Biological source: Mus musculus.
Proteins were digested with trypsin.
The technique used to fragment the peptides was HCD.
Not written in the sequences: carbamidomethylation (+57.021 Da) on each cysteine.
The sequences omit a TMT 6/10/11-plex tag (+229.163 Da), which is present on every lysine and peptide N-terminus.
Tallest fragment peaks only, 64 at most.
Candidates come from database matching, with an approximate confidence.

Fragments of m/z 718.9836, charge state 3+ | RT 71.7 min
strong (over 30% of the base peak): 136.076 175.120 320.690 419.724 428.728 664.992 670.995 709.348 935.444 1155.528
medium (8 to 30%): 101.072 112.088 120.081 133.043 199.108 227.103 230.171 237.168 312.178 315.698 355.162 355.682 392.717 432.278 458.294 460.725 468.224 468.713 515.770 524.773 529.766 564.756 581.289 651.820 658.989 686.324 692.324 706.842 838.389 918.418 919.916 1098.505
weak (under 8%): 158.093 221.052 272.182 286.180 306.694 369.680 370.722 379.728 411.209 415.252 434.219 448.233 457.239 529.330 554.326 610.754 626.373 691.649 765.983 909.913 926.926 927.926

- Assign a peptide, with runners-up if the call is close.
  GQRS(ph)M(ox)DGYPEQFCVR, probability 99%

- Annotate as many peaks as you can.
  935.444 → y7
175.120 → y1
1155.528 → y9
136.076 → Imm-Y
709.348 → y5
320.690 → b4-H3PO4++
355.162 → int PEQ
692.324 → y5-NH3
918.418 → y7-NH3
230.171 → whole tag
686.324 → precursor-H3PO4+++
112.088 → Imm-R-NH3
468.224 → y7++
120.081 → Imm-F
838.389 → y6
133.043 → Imm-C(cam)
101.072 → Imm-Q
1098.505 → y8
581.289 → y4
610.754 → b8++
286.180 → b3++
415.252 → b2
158.093 → y1-NH3
434.219 → y3
369.680 → b4++
554.326 → b3-NH3

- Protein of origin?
  Leucine-rich repeat-containing protein 7 (Lrrc7, Q80TE7), residues 1389 to 1403.

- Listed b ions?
  b2, b3, b4 and b8.